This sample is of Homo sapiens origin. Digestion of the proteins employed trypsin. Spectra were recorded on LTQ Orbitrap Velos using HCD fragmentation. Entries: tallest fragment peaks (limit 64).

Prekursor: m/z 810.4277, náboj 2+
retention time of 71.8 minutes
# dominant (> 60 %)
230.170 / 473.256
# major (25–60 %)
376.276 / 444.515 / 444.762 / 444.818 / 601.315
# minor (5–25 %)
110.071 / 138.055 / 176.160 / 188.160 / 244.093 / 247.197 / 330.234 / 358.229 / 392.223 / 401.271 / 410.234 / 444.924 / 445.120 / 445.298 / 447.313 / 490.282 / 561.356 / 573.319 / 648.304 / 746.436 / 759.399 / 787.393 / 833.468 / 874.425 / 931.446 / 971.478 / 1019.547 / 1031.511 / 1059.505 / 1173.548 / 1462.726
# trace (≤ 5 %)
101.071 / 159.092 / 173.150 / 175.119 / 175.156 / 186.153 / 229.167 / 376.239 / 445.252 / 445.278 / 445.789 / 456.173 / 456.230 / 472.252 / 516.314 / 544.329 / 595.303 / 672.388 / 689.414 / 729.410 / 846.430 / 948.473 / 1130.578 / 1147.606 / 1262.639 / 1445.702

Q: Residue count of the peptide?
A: 10 residues long.

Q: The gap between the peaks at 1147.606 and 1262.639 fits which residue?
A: The peaks are 115.033 apart, matching aspartate (D) with residue mass 115.027.

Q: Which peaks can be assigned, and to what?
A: imm Q at 101.071, imm W at 159.092, intact tag at 230.170, int. DQ at 244.093, a1 at 330.234, b1 at 358.229, y1 at 376.276, y2 at 447.313, b2-NH3 at 456.230, b2 at 473.256, y3-NH3 at 544.329, y3 at 561.356, a3 at 573.319, b3 at 601.315, y4-NH3 at 672.388, y4 at 689.414, y5-NH3 at 729.410, y5 at 746.436, a4 at 759.399, b4 at 787.393, y6 at 833.468, a5 at 846.430, b5 at 874.425, b6 at 931.446, y7 at 1019.547, a7 at 1031.511, b7 at 1059.505, y8-NH3 at 1130.578, y8 at 1147.606, b8 at 1173.548, y9 at 1262.639

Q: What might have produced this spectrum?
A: [TMT6plex]-QDQWSGQNAK[TMT6plex]
Assignment confidence: confident, 99%

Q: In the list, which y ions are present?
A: y1, y2, y3, y4, y5, y6, y7, y8 and y9.

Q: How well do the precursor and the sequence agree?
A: Referenced to the computed m/z of 810.4307, the error is -3.7 ppm.